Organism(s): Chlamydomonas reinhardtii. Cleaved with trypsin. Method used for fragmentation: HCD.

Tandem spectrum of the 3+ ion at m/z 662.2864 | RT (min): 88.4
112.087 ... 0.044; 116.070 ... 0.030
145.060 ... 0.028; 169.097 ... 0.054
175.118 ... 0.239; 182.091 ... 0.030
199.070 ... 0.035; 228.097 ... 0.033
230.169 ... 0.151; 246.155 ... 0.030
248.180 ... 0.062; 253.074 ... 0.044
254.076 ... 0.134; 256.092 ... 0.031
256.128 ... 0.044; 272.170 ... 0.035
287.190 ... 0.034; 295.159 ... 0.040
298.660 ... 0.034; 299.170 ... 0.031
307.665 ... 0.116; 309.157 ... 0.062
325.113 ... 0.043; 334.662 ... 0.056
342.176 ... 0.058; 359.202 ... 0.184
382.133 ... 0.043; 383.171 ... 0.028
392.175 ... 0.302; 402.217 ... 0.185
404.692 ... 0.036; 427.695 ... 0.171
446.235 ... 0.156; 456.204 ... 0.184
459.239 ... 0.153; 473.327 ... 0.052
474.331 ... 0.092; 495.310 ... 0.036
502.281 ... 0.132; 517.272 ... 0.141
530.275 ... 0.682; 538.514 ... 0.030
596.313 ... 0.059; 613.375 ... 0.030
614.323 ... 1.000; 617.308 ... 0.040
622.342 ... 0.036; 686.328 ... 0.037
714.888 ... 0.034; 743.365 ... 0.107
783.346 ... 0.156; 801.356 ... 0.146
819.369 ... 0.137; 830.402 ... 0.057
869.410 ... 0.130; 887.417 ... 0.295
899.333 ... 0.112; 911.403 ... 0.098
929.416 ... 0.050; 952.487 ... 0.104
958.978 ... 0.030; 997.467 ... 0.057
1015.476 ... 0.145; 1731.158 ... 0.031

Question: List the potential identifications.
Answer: [TMT6plex]-GDGASS[Phospho]DAGAGSEPASPSR
Conf.: 0.99
Other candidates: none close

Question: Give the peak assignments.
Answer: 175.118 [y1 +R] | 359.202 [y3 +PS] | 446.235 [y4 +S] | 517.272 [y5 +A] | 614.323 [y6 +P] | 307.665 [y6 2+] | 743.365 [y7 +E] | 830.402 [y8 +S] | 887.417 [y9 +G] | 1015.476 [y11 +GA] | 287.190 [b1 +[TMT6plex]-G] | 402.217 [b2 +D] | 459.239 [b3 +G] | 530.275 [b4 +A] | 617.308 [b5 +S] | 899.333 [b7 +S[Phospho]D] | 342.176 [y3-NH3] | 596.313 [y6-H2O] | 298.660 [y6-H2O 2+] | 869.410 [y9-H2O] | 997.467 [y11-H2O] | 686.328 [b6-H3PO4] | 801.356 [b7-H3PO4] | 929.416 [b9-H3PO4] | 502.281 [a4] | 145.060 [internal-GS] | 169.097 [internal-PA] | 256.128 [internal-PAS] | 112.087 [imm R-NH3] | 230.169 [cleaved tag]